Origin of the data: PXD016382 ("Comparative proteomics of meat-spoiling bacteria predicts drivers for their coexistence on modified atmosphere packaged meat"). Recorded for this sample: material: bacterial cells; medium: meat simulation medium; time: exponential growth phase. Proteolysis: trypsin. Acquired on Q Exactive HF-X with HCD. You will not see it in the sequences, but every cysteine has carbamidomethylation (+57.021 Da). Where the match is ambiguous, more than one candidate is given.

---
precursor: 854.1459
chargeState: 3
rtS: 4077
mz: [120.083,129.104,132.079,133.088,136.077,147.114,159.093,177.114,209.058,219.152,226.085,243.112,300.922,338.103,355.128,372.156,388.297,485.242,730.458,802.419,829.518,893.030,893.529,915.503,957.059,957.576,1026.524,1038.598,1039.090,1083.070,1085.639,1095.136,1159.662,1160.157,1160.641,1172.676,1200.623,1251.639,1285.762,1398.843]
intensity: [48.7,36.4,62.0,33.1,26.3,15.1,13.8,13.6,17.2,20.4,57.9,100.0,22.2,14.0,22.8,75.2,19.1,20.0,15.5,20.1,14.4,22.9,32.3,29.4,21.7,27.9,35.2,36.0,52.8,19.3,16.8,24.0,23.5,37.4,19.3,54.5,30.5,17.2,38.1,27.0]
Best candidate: NQELYQSWLLLSQQVNEVLKK
Probability: 0.99
Elemental formula: C116H186N30O35
Calculated mass: 2559.3697 Da
Mass error: +18.0 ppm
Share of listed intensity explained: 63%
Cleavages seen: 14 of 20
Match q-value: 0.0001
Measured neutral mass: 2559.416 Da
Labelled peaks: b2 = 243.112; b3 = 372.156; b2-17 = 226.085; y10 = 1172.676; y11 = 1285.762; y19^2 iso1 = 1160.157; y1-18 = 129.104; y17^2 = 1038.598; y15^2 iso1 = 893.529; y8 = 957.576; y12 = 1398.843; imm Y = 136.077; y18^2 = 1095.136; y19^2 = 1159.662; y15^2 = 893.030; b3-17 = 355.128; y16^2 = 957.059; b4 = 485.242; y3 = 388.297; y9 = 1085.639; y6 = 730.458; y1 = 147.114; y7 = 829.518; imm W = 159.093